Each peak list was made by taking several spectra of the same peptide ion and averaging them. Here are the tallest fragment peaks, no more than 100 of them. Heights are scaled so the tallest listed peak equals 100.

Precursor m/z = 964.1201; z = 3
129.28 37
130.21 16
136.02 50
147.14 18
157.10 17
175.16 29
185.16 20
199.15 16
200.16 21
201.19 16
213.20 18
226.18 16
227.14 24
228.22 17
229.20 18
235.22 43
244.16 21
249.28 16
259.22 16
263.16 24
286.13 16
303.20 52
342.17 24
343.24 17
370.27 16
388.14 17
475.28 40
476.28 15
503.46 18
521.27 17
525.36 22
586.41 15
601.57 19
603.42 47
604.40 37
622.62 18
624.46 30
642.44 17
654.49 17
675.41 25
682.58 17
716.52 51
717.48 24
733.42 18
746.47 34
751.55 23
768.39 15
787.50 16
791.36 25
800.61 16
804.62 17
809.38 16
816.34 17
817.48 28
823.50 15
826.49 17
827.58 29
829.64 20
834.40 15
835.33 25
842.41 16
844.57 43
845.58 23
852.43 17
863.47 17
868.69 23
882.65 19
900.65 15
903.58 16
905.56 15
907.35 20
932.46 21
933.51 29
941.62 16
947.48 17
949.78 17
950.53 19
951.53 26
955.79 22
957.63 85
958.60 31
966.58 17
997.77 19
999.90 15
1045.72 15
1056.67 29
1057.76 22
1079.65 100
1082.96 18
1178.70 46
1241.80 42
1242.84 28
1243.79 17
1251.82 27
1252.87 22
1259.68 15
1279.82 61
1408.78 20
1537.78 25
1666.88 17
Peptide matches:
- EFC[+57.0215]C[+57.0215]NGTVVQDPELGQVIQLQGDQR	90%
Theoretical neutral mass: 2889.3385 Da
Explained intensity: 27%
Cleavages seen: 11 of 24
Protein: Protein translation factor SUI1 homolog (TIF, P56330)
Position in protein: 68-92
Species: Zea mays
Labelled peaks: 175.16 y(1), 249.28 a(2), 259.22 b(2)-H2O, 303.20 y(2), 475.28 y(4), 476.28 y(4) iso1, 586.41 y(5)-NH3, 603.42 y(5), 716.52 y(6), 717.48 y(6) iso1, 768.39 b(6), 791.36 y(14)(2+), 826.49 y(7)-H2O, 844.57 y(7), 845.58 y(7) iso1, 957.63 y(8), 958.60 y(8) iso1, 1056.67 y(9), 1057.76 y(9) iso1, 1241.80 y(11), 1242.84 y(11) iso1

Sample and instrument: The sample derives from Zea mays. Acquired with HCD fragmentation. Low-resolution MS/MS; allow 0.5 m/z on fragment masses.